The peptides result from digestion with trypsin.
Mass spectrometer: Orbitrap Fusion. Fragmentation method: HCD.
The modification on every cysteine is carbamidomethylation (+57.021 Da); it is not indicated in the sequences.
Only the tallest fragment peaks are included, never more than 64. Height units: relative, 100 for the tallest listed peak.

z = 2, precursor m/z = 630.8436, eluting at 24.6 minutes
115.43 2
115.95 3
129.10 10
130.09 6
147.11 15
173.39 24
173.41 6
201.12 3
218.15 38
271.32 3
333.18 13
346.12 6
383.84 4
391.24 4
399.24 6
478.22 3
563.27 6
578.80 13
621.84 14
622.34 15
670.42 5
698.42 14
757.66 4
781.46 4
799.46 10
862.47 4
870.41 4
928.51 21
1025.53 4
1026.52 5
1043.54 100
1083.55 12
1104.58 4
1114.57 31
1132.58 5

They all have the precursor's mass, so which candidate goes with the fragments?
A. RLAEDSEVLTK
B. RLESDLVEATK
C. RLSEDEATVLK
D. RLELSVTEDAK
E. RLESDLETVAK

D
b and y ions that find a matching peak: 3 for A, 4 for B, 3 for C, 11 for D and 6 for E.

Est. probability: 99%
Peaks accounted for: 147.11 = y1 | 218.15 = y2 | 333.18 = y3 | 563.27 = y5 | 1104.58 = y10 | 399.24 = b3 | 698.42 = b6 | 799.46 = b7 | 928.51 = b8 | 1043.54 = b9 | 1114.57 = b10 | 129.10 = y1-18 | 130.09 = y1-17 | 201.12 = y2-17 | 781.46 = b7-18 | 391.24 = b7-18^2 | 1025.53 = b9-18 | 1026.52 = b9-17 | 621.84 = precursor-18^2 | 622.34 = precursor-17^2 | 346.12 = int(TED)